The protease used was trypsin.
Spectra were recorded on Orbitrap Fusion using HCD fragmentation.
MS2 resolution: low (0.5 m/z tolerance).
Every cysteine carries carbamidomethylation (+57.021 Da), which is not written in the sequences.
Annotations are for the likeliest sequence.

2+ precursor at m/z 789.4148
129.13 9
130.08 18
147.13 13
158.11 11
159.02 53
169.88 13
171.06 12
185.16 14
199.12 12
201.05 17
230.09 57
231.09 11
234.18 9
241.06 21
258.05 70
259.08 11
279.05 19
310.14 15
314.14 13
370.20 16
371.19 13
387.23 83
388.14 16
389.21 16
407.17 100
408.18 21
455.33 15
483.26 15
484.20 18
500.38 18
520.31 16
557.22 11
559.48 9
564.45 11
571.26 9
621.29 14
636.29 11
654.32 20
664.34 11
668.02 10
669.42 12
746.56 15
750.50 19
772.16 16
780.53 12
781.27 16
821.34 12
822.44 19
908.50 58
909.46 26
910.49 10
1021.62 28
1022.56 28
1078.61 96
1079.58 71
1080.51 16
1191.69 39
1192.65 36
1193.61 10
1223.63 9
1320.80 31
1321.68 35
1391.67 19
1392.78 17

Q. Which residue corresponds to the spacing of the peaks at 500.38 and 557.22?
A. It works out to 56.84, which fits glycine (G) (residue mass 57.02).

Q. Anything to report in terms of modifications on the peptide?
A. No modifications to list.

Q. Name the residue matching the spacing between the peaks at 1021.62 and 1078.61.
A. Gap: 56.99 | Match: glycine (G) | Residue mass: 57.02

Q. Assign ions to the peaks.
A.
407.17,y3
1078.61,y10
387.23,b3
1079.58,y10 iso1
258.05,b2
908.50,y8
230.09,a2
1191.69,y11
1192.65,y11 iso1
1320.80,y12
1021.62,y9
909.46,y8 iso1
408.18,y3 iso1
750.50,y6
1391.67,y13
130.08,y1-NH3
500.38,b4
1392.78,y13 iso1
388.14,b3 iso1
520.31,y4
310.14,y2
621.29,y5
147.13,y1
821.34,y7
780.53,parent-H2O++
557.22,b5
129.13,y1-H2O

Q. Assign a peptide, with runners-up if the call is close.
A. WAELGLSAETLPYK
Confidence: confident

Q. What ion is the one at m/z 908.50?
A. The m/z 908.50 peak is y8, meaning the last 8 residues (SAETLPYK), charge 1+.

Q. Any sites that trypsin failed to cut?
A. No, none.